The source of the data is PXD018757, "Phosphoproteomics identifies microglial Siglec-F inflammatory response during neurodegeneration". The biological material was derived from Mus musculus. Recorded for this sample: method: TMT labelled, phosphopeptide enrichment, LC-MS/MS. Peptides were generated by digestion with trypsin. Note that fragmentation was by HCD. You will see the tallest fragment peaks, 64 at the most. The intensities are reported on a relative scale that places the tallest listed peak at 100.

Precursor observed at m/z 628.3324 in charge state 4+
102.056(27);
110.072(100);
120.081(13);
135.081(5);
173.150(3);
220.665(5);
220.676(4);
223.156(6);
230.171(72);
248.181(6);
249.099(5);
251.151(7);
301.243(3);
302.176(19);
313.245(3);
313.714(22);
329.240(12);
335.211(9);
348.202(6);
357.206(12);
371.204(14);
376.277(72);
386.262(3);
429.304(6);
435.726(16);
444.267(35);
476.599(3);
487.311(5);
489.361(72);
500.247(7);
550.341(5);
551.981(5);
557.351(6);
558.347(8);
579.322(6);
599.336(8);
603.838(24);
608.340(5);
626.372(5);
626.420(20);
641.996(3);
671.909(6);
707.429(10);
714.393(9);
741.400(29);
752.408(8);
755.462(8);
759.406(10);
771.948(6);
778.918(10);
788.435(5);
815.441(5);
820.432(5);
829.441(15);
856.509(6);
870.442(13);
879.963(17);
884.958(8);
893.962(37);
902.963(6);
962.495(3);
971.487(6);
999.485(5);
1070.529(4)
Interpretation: (tmt)-VDLS(ph)DEEAK(tmt)ETEHLK(tmt) (0.99)
PTMs: a TMT 6/10/11-plex tag on the N-terminus, phosphorylation on S4, a TMT 6/10/11-plex tag on K9 and a TMT 6/10/11-plex tag on K15
Elemental formula: C97[13C]12H180N22[15N]3O39P
Precursor mass error: +3.3 ppm
Matched intensity: 74%
Backbone bonds with an ion: 11 of 14
Organism: Mus musculus
Observed mass: 2509.300 Da
Peaks accounted for:
Imm-H 110.072
y1 376.277
y2 489.361
tag ion 230.171
b12-H3PO4++ 893.962
b2 444.267
b5-H3PO4 741.400
Imm-E 102.056
prec-H3PO4++++ 603.838
y3++ 313.714
y3 626.420
b11-H3PO4++ 829.441
b6-H3PO4 870.442
b1 329.240
b10-H3PO4++ 778.918
y8++ 707.429
b9-H3PO4++ 714.393
internal EAK(tmt) 558.347
y4 755.462
internal HL 251.151
internal HL-CO 223.156
b3 557.351
y9++ 771.948
y7++ 671.909
y5 856.509
internal AK(tmt) 429.304
b7-H3PO4 999.485
b4-H3PO4 626.372
internal K(tmt)E 487.311
b8-H3PO4 1070.529
a1 301.243
b13-H3PO4++ 962.495